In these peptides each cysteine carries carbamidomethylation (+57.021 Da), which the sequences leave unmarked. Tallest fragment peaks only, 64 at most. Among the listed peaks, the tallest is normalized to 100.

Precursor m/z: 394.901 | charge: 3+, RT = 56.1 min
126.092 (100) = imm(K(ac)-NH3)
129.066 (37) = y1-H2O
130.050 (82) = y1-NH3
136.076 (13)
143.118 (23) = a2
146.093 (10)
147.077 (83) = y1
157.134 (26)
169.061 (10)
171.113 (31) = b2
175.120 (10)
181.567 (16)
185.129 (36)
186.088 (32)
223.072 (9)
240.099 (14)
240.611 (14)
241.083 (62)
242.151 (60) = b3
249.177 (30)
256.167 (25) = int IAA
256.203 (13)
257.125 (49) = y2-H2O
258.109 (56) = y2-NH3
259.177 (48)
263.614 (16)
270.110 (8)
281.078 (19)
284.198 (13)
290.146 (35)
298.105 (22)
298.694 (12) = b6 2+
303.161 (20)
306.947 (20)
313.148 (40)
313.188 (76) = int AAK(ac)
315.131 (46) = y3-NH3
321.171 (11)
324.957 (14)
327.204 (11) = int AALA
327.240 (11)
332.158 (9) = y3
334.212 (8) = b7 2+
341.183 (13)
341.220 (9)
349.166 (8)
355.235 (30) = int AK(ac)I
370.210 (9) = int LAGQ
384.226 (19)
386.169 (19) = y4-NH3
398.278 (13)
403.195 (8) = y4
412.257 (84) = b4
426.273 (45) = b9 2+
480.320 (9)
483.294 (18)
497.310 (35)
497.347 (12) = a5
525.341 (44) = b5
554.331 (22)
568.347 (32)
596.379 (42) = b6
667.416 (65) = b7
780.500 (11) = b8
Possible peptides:
1. VAAK(ac)IAALAGQQ (95%)
Modifications: acetylation on K4
Matched intensity: 59%
Bond coverage: 9 of 11
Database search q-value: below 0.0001
Protein: Large ribosomal subunit protein uL18 (RPL5, P26321)
Organism: Saccharomyces cerevisiae
Measured neutral mass: 1181.681 Da
Order not shown by the fragments: V1-A2, G10-Q11

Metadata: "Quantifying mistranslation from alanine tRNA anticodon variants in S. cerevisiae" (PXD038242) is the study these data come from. The sample comes from Saccharomyces cerevisiae. Sample details: material: cells; medium: medium lacking leucine and uracil. The proteins underwent trypsin digestion. Acquisition details: instrument Orbitrap Eclipse, fragmentation HCD.